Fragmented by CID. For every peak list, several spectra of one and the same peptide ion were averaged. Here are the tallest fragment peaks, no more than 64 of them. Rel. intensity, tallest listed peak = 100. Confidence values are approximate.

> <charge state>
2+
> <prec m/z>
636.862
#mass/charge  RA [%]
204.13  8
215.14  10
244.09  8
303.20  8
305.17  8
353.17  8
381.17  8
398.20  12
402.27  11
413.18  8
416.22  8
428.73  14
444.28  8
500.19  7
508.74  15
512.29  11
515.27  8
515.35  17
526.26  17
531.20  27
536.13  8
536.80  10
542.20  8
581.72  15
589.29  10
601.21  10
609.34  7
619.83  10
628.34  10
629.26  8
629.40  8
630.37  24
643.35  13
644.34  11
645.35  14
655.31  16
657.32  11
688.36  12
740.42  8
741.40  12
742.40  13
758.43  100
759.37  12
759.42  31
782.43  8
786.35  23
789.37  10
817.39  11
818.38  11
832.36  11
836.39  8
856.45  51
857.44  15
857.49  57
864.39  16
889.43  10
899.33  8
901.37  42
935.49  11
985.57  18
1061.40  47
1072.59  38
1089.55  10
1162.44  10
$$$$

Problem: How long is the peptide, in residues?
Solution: 12 residues long.

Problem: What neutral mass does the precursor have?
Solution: Subtract 1.00728 from the m/z and multiply the result by 2: 1271.709 Da.

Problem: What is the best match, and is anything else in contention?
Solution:
1. SLSQVQDIVVGK | secure

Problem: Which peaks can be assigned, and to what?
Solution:
| m/z | ion |
|---|---|
| 204.13 | y2 |
| 303.20 | y3 |
| 398.20 | b4-H2O |
| 402.27 | y4 |
| 416.22 | b4 |
| 515.27 | b5 |
| 515.35 | y5 |
| 536.80 | y10²⁺ |
| 628.34 | precursor-NH3²⁺ |
| 630.37 | y6 |
| 643.35 | b6 |
| 644.34 | b6+i |
| 740.42 | y7-H2O |
| 741.40 | y7-NH3 |
| 758.43 | y7 |
| 857.49 | y8 |
| 985.57 | y9 |
| 1072.59 | y10 |

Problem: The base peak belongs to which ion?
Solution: m/z 758.43 is y7: the last 7 residues (QDIVVGK), charge 1+.

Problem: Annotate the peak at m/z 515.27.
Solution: m/z 515.27 is labelled b5, which refers to the first 5 residues (SLSQV), charge 1+.

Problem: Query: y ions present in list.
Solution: y2, y3, y4, y5, y6, y7, y8, y9 and y10.

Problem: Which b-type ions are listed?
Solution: b4, b5 and b6.